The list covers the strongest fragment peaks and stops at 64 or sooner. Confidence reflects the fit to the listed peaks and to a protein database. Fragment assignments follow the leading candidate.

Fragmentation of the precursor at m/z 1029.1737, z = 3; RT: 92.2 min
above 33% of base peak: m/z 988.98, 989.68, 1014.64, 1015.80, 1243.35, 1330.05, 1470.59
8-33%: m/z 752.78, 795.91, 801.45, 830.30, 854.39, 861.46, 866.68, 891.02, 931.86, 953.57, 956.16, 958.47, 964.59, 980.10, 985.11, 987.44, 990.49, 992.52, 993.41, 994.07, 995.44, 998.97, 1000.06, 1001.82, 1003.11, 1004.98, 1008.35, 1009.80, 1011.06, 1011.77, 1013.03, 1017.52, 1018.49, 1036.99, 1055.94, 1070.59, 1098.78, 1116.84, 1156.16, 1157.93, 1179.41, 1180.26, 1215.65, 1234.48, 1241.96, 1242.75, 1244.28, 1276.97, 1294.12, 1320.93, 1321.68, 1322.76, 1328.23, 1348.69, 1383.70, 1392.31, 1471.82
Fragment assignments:
| m/z | ion |
|---|---|
| 1015.80 | b17(2+) |
| 1098.78 | y21(2+) |
| 1294.12 | b23(2+) |
| 1330.05 | b24(2+) |
| 1383.70 | b11 |
| 1470.59 | b27(2+) |
Proposed sequence: [+57.0215]-SKIVEYLQSYDEITAMTGDGVNDAPALK
Probability correct: 25%
Other candidates: SK[+57.0215]IVEYLQSYDEITAMTGDGVNDAPALK (prob. 5%); another sequence or form (prob. 70%)

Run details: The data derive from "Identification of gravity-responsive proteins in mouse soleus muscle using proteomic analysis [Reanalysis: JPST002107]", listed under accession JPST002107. organism=Mus musculus. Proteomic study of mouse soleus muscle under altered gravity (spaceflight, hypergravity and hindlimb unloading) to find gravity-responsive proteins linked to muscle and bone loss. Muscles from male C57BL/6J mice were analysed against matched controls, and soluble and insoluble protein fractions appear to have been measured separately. Recorded for this sample: strain: C57BL/6J; material: soleus muscle; treatment: hindlimb unloading. Protein digestion was performed with trypsin. These spectra were measured on LTQ Orbitrap Elite. MS2 resolution: low (0.5 m/z tolerance).